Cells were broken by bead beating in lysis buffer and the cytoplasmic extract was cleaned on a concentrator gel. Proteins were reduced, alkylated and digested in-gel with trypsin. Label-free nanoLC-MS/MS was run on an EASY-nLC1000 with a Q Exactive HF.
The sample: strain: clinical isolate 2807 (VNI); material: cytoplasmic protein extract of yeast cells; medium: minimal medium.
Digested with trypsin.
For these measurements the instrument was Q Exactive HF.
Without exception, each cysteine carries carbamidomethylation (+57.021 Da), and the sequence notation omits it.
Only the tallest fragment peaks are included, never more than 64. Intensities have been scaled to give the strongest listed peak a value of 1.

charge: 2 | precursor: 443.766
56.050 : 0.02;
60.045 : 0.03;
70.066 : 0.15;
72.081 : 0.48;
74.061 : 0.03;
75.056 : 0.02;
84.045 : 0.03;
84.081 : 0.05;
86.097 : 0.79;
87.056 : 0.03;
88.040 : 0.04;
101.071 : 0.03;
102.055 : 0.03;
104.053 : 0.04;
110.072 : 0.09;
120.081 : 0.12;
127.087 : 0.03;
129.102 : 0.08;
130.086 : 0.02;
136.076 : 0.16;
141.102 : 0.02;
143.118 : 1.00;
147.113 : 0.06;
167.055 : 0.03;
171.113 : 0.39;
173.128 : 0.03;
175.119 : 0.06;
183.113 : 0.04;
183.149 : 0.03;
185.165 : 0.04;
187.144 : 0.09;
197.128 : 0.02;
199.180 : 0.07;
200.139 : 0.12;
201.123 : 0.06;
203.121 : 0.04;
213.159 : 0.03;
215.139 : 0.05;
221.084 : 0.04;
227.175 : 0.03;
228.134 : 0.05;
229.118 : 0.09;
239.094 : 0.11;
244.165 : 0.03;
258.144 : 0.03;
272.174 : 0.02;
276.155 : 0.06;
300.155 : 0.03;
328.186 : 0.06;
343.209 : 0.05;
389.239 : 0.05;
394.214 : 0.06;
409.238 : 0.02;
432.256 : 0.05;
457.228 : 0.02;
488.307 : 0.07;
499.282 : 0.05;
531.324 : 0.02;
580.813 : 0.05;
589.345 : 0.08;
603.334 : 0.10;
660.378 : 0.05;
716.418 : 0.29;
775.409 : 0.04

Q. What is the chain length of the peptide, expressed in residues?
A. A total of 8 residues.

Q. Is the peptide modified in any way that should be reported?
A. Modifications to report: none.

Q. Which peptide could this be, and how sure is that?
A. AVLDVIEK
Match probability: 99%

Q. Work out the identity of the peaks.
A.
mz,ion
72.08,imm V
84.05,imm E-H2O
84.08,imm K-NH3
86.10,imm L/I
88.04,imm D
102.06,imm E
129.10,y1-H2O
130.09,y1-NH3
143.12,a2
147.11,y1
171.11,b2
185.17,internal VL-CO
201.12,internal LD-CO
213.16,internal VL
229.12,internal LD
258.14,y2-H2O
276.16,y2
328.19,internal VLD
389.24,y3
457.23,internal DVIE
488.31,y4
603.33,y5
716.42,y6